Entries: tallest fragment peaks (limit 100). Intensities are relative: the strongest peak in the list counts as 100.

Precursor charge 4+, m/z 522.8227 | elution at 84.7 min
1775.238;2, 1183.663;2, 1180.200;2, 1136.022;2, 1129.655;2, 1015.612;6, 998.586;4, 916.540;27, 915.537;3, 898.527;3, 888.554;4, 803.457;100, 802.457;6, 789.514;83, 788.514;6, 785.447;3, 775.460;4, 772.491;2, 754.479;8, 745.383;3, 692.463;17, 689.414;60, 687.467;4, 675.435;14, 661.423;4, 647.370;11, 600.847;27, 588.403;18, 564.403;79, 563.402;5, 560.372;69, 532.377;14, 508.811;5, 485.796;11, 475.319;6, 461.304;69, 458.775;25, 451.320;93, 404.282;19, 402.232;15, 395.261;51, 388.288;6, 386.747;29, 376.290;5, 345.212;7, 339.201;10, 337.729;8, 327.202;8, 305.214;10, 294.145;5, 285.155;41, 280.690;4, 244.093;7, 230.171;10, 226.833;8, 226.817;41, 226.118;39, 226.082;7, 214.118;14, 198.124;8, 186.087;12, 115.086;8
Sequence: [TMTpro]-VGVENLVNAVPQLK[TMTpro] (prob. 0.99)
PTMs: a TMTpro tag on the N-terminus and a TMTpro tag on K14; Error: +0.8 ppm; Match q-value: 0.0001
Peak annotations: internal NA at 186.087 | internal PQ-CO at 198.124 | internal VN at 214.118 | internal EN-H2O at 226.082 | internal PQ at 226.118 | internal EN at 244.093 | internal VNA at 285.155 | whole tag at 305.214 | internal NLV at 327.202 | internal PQL at 339.201 | a1 at 376.290 | y4-NH3(2+) at 386.747 | y4(2+) at 395.261 | b1 at 404.282 | y1 at 451.320 | b2 at 461.304 | a3 at 532.377 | b3 at 560.372 | y2 at 564.403 | a4 at 661.423 | y3-NH3 at 675.435 | b4 at 689.414 | y3 at 692.463 | y4-NH3 at 772.491 | a5 at 775.460 | b5-H2O at 785.447 | y4 at 789.514 | b5 at 803.457 | b6-H2O at 898.527 | b6 at 916.540 | b7-NH3 at 998.586 | b7 at 1015.612 | b8 at 1129.655 | b9-NH3 at 1183.663

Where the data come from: Digestion of the proteins employed trypsin. Measurements were performed with Orbitrap Fusion Lumos as the instrument.